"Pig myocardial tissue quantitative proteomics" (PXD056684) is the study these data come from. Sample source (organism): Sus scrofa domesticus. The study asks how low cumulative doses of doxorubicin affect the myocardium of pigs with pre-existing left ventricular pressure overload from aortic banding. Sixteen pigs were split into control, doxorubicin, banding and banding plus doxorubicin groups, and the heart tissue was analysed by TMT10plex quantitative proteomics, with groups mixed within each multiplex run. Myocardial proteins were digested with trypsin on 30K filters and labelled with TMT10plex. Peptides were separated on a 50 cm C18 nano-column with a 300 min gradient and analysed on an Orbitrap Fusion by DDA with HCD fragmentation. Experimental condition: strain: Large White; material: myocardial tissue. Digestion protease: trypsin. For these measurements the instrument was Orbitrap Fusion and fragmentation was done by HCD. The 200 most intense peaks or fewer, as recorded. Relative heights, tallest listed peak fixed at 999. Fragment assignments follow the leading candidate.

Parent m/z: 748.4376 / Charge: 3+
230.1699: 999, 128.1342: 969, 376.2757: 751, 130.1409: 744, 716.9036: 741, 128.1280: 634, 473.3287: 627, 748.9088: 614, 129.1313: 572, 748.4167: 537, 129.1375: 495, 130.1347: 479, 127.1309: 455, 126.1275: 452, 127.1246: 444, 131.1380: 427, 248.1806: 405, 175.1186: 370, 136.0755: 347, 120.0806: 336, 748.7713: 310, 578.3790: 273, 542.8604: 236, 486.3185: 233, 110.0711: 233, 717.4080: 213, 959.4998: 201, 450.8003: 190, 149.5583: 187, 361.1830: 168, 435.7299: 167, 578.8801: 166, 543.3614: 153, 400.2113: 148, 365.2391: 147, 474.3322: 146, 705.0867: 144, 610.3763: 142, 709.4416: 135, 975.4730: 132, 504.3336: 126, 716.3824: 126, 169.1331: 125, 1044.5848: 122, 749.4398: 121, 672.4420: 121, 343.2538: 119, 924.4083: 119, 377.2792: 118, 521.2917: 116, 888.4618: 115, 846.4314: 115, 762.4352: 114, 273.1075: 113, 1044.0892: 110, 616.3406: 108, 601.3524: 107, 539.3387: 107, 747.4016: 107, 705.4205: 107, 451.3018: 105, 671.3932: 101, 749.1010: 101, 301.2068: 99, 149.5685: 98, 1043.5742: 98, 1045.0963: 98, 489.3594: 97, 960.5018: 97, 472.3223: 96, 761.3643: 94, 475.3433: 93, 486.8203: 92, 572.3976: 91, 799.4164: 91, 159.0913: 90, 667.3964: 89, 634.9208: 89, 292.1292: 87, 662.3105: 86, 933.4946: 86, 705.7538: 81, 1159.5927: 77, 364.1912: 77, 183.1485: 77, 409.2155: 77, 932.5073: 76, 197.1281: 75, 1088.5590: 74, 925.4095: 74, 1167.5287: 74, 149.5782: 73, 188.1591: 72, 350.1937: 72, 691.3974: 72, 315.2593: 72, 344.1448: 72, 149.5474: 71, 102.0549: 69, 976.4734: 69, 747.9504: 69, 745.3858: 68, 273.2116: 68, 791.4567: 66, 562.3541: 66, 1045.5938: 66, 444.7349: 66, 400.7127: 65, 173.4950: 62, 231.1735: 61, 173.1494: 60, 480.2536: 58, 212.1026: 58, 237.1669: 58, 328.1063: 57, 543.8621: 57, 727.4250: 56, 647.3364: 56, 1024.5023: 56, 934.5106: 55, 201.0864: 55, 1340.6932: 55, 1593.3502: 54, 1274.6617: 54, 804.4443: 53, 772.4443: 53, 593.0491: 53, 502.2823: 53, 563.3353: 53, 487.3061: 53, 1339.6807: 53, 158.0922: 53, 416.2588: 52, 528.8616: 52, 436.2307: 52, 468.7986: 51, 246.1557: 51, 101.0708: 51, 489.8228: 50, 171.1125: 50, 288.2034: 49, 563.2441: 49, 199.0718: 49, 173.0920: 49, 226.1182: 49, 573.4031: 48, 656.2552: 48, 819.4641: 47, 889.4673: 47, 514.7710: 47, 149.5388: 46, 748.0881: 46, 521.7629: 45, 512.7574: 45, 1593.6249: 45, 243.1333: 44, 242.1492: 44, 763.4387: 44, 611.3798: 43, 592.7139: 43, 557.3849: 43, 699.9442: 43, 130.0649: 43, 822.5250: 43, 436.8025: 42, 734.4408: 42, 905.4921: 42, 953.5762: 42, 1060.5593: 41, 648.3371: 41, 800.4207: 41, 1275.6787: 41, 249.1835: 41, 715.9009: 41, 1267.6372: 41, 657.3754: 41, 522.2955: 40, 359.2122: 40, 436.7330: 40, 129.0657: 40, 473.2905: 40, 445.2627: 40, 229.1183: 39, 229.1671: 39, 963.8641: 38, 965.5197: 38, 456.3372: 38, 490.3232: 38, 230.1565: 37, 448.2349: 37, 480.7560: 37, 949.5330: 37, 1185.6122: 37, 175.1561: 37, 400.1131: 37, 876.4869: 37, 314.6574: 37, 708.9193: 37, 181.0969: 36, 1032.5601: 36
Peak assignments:
175.1186 → y1
416.2588 → y3
616.3406 → y5
745.3858 → y6
846.4314 → y7
975.4730 → y8
1088.5590 → y9
1159.5927 → y10
343.2538 → b1
450.8003 → b4++
486.3185 → b5++
542.8604 → b6++
578.3790 → b7++
634.9208 → b8++
158.0922 → y1-NH3
364.1912 → y6-H2O++
315.2593 → a1
101.0708 → immonium Q
102.0549 → immonium E
230.1699 → whole tag
126.1275 → reporter ion
127.1246 → reporter ion
127.1309 → reporter ion
128.1280 → reporter ion
128.1342 → reporter ion
129.1313 → reporter ion
129.1375 → reporter ion
130.1347 → reporter ion
130.1409 → reporter ion
131.1380 → reporter ion
231.1735 → whole tag 13C
451.3018 → b4++ 13C
486.8203 → b5++ 13C
543.3614 → b6++ 13C
543.8621 → b6++ 13C2
578.8801 → b7++ 13C
976.4734 → y8 13C
Suggested sequence: (+229.16)-LK(+229.16)AEALAIETEAELQR
Certainty: 99%
Modified residues: a TMT 6/10/11-plex tag on the N-terminus and a TMT 6/10/11-plex tag on K2; Elemental formula: C93[13C]8H173N23[15N]2O31; Calculated monoisotopic mass: 2242.2938 Da; Mass error: -1.3 ppm; Matched intensity: 38%; Bond coverage: 11 of 15; Stretches of unproven order: K2-E4, A12-E13, L14-Q15